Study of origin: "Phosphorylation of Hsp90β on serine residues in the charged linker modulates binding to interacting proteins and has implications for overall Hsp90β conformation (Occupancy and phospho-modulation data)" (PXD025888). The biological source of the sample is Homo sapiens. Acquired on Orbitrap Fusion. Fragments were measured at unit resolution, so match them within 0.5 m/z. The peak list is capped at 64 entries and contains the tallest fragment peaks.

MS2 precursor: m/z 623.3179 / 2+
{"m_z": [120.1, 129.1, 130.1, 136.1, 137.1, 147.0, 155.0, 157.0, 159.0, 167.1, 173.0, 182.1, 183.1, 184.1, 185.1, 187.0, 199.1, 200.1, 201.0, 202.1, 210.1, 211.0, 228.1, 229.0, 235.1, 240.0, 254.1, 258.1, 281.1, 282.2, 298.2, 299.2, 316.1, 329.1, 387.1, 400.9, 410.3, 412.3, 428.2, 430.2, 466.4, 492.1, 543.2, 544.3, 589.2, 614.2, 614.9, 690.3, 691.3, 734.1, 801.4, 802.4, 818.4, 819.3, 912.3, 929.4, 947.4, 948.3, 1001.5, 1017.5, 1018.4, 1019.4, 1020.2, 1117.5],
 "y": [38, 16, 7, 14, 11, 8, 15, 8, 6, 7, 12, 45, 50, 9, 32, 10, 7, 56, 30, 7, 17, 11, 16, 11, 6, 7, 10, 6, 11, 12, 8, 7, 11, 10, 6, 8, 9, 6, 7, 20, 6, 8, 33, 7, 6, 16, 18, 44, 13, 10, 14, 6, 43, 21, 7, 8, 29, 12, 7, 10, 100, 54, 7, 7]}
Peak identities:
* 120.1 = imm. F
* 167.1 = y1-H2O
* 185.1 = y1
* 200.1 = a2
* 210.1 = b2-H2O
* 228.1 = b2
* 281.1 = b3-H2O
* 282.2 = b3-NH3
* 298.2 = y2-H2O
* 316.1 = y2
* 412.3 = y3-H2O
* 428.2 = b4
* 430.2 = y3
* 543.2 = y4
* 544.3 = y4 13C
* 614.2 = precursor-H2O²⁺
* 690.3 = y5
* 691.3 = y5 13C
* 801.4 = y6-NH3
* 802.4 = y6-NH3 13C
* 818.4 = y6
* 819.3 = y6 13C
* 912.3 = b8-H2O
* 929.4 = y7-H2O
* 947.4 = y7
* 948.3 = y7 13C
* 1001.5 = y8-NH3
* 1018.4 = y8
* 1019.4 = y8 13C
* 1117.5 = y9
Best match: QVAEQFLNMR[Label:13C(6)15N(4)]
ID confidence: firm, 99%
Mods: a heavy SILAC label on R10
Protein's organism: Homo sapiens
Order not fixed by the main ion series: none